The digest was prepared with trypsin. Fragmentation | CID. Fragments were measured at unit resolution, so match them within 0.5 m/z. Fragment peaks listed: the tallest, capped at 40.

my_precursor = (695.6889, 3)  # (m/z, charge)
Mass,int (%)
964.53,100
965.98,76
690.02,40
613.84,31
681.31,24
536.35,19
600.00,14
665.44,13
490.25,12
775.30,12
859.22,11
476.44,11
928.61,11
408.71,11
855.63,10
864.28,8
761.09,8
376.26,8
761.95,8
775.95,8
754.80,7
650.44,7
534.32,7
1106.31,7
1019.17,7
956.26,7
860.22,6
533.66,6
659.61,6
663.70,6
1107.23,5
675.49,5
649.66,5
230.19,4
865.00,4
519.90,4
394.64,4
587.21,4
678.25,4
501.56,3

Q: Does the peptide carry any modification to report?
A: Yes. The peptide carries the following: a TMT 6/10/11-plex tag on the N-terminus, a TMT 6/10/11-plex tag on K1, carbamidomethylation on C6, carbamidomethylation on C8, carbamidomethylation on C9 and a TMT 6/10/11-plex tag on K10.

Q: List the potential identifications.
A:
1. (tmt)-K(tmt)TQYSC(cam)YC(cam)C(cam)K(tmt): 0.99

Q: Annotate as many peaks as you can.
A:
- 613.84: b6++
- 536.35: y2
- 490.25: b4++
- 775.30: b8++
- 859.22: y4
- 408.71: b3++
- 855.63: b9++
- 376.26: y1
- 1106.31: y6
- 1019.17: y5
- 860.22: y4 isotope
- 533.66: b5++
- 1107.23: y6 isotope
- 587.21: b1
- 678.25: y3-H2O

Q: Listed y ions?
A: y1, y2, y4, y5 and y6.

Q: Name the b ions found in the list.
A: b1, b3, b4, b5, b6, b8 and b9.